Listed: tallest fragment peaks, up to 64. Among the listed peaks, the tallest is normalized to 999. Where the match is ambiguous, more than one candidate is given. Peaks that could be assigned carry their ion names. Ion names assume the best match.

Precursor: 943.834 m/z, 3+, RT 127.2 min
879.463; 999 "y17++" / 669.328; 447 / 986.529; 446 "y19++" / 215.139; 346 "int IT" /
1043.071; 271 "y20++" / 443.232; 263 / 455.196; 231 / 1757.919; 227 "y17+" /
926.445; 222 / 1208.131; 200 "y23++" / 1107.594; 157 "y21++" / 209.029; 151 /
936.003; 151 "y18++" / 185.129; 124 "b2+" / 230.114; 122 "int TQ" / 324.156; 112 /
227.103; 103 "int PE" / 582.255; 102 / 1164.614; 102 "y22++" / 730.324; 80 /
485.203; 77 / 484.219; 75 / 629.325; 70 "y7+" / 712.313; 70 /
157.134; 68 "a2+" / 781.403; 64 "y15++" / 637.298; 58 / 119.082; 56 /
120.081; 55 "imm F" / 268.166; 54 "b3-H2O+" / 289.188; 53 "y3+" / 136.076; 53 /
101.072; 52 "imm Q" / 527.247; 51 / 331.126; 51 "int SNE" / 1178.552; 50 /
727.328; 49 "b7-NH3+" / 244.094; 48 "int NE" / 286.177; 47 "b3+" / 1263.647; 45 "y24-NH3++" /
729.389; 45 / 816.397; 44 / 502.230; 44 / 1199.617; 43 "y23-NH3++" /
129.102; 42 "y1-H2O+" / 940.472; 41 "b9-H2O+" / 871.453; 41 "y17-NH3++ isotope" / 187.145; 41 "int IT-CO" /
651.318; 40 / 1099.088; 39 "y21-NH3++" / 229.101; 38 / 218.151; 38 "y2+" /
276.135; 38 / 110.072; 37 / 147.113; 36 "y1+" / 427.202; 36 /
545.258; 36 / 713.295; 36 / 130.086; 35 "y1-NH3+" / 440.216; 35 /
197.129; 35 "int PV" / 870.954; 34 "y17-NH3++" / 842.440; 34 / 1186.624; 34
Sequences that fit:
- LATQSNEITIPVTFESRAQLGGPEAAK with an M+1 precursor - 0.90
Mods: none; Elemental formula: C123H202N34O42; Theoretical neutral mass: 2827.4716 Da; Bond coverage: 14 of 26; Order not shown by the fragments: L1-A2, P11-V12, T13-L20, G21-E24

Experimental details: Taxon: Homo sapiens. Recorded for this sample: material: stimulated saliva; extract: LysC and trypsin digest; method: nano-LC C18 reversed phase, Q Exactive HF, top12 DDA HCD. Digestion enzyme: trypsin. Acquired with HCD fragmentation.